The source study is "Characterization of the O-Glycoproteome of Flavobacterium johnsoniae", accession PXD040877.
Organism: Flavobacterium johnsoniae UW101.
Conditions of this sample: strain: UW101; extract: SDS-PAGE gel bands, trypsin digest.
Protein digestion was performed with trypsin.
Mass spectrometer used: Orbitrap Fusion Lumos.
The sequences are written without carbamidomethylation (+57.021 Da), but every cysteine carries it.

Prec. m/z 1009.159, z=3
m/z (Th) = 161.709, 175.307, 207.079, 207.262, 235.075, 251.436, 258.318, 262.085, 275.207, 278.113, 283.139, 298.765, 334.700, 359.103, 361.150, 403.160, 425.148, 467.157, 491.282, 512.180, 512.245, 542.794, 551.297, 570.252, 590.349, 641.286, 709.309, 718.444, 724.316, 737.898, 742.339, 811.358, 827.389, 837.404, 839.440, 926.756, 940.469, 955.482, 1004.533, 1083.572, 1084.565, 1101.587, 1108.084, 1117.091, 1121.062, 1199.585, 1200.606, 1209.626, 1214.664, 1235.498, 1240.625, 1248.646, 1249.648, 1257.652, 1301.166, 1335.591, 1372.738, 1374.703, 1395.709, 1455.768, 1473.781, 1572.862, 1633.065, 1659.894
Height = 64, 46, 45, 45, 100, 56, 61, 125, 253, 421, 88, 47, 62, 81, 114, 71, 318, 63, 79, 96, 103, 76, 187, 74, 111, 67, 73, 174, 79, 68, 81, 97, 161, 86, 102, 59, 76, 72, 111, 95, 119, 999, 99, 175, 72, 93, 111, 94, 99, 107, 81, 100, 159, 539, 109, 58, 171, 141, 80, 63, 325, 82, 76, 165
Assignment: YNM[Oxidation]SPGQGTEATISVTGTLPNGDKVTDKK [almost certain, 99%]
Modifications: oxidation on M3 | Intensity explained: 66% | From protein: GldM (gldM, A5FIT0)
Fragment assignments: [(1101.587, "y10"), (1257.652, "y25++"), (278.113, "b2"), (1473.781, "y14"), (425.148, "b3"), (275.207, "y2"), (551.297, "y10++"), (718.444, "y6"), (1372.738, "y13"), (1659.894, "y16"), (262.085, "int(NM[Oxidation])"), (1084.565, "y10-NH3"), (361.150, "b3-CH4SO"), (1004.533, "y9"), (1200.606, "y24-NH3++"), (590.349, "y5"), (1301.166, "y26++"), (1235.498, "b12-H2O"), (512.245, "int(PNGDK)"), (1248.646, "y25-H2O++"), (235.075, "int(M[Oxidation]S)"), (1214.664, "y11"), (512.180, "b4"), (1083.572, "y10-H2O"), (283.139, "int(PGQ)"), (1572.862, "y15"), (491.282, "y4"), (570.252, "int(PGQGTE)"), (1455.768, "y14-H2O"), (207.079, "int(M[Oxidation]S-CO)")]